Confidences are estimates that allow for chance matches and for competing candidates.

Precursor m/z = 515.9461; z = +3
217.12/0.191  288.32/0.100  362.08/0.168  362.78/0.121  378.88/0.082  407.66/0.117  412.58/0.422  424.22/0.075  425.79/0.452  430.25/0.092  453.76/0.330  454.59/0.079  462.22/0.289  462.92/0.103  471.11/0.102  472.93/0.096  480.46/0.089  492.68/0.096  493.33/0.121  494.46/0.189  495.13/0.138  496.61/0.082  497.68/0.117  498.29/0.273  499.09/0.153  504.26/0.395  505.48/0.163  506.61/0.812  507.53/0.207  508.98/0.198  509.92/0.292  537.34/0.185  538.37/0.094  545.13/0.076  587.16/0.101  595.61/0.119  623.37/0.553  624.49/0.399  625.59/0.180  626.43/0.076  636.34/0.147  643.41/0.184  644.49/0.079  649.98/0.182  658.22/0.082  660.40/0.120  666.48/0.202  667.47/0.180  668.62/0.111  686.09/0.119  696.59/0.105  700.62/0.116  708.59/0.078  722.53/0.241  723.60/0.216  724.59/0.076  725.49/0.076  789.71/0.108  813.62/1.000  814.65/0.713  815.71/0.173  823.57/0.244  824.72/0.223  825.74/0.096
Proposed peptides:
  KPEVGIVTVTDEMK (probable)
Mods: none
Elemental formula: C67H116N16O23S
Monoisotopic mass: 1544.8120 Da
Mass error: +2.9 ppm
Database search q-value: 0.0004
Stretches of unproven order: K1-V7, T10-K14
Peak assignments: y5 623.37, y6 722.53, y7 823.57, y7++ 412.58, b13++ or y13-H2O++ 700.62

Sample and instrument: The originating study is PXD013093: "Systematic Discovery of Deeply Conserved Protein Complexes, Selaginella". Sample from Selaginella moellendorffii. Co-fractionation mass spectrometry of a native protein extract from the spike moss Selaginella moellendorffii to discover conserved protein complexes. One extract from green tissue was separated by size exclusion chromatography and by a triple-column ion exchange series, and each fraction was analysed by LC-MS/MS. Sample details: run type: fraction series; material: green tissue; extract: native protein extract, size exclusion chromatography; fraction: SEC fraction 03. Proteolytic enzyme: trypsin. The data come from Orbitrap Fusion Lumos. Low-resolution MS/MS; allow 0.5 m/z on fragment masses.